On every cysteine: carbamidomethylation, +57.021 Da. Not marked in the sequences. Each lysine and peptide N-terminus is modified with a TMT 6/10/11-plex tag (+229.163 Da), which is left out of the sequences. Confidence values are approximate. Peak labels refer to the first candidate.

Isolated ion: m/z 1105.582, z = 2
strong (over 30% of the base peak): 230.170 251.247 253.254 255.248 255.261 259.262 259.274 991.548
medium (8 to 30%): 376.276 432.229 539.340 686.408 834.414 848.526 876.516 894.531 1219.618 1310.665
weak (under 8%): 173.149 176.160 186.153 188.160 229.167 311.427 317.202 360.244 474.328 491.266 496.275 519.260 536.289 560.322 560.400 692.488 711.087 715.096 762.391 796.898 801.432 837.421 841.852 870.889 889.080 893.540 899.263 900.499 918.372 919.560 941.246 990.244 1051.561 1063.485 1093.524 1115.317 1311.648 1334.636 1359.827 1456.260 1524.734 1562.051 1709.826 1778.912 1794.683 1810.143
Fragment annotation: {"y1": 376.28, "y2": 539.34, "y3": 686.41, "y4": 801.43, "y5": 900.50, "y8": 1219.62, "y9": 1334.64, "y11": 1778.91, "b1": 317.20, "b2": 432.23, "b3": 519.26, "b4": 876.52, "b5": 991.55, "b8": 1310.67, "b10": 1524.73, "a3": 491.27, "a4": 848.53, "int DSK": 560.32, "intact tag": 230.17}
Peptide call: SDSKN[Deamidated]GFDVDFYK
P(correct): 99%
Molecular formula: C92[13C]12H155N18[15N]3O31 | Share of listed intensity explained: 31% | Bonds covered: 10 of 12 | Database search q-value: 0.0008 | Source protein: Vitellogenin (MGAL_10B083961, A0A8B6F3S5) | Protein positions: 890-902 | Taxon: Mytilus galloprovincialis | Observed mass: 2209.149 Da | Stretches of unproven order: G6-D8

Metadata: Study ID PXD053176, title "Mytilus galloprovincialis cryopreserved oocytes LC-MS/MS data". The sample was taken from Mytilus galloprovincialis. Conditions of this sample: material: oocytes; multiplexed conditions: seawater control, DMSO 1.5 M, ethylene glycol 1.5 M, each cryoprotectant with flash freezing or monitored slow freezing; fraction: 4. Protein cleavage by trypsin. The measurements were made on LTQ Orbitrap Elite.